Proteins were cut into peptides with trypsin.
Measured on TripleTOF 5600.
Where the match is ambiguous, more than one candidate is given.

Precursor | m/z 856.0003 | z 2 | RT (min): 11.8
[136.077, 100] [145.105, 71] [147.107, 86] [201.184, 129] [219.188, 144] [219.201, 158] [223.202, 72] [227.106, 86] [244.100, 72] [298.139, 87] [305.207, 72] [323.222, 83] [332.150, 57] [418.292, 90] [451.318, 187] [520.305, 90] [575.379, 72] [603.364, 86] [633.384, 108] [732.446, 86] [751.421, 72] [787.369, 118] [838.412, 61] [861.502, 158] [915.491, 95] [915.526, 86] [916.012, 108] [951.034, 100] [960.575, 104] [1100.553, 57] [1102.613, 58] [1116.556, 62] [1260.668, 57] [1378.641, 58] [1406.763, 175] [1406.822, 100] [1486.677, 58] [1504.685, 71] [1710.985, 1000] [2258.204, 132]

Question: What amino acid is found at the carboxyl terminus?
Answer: The residue is lysine (K).

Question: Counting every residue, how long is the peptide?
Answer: 11 residues long.

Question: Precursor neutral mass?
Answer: Result 1709.986 Da; calc: (m/z − 1.00728) × 2.

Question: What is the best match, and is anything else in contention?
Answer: [+304.2054]-GSAIVEVQGDK[+304.2054]
Reliability: near certain, 99%
Not ruled out: -

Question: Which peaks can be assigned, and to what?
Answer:
mz,ion
451.318,y1
520.305,b3
633.384,b4
732.446,b5
751.421,y4
861.502,b6
960.575,b7
1260.668,b10
1710.985,precursor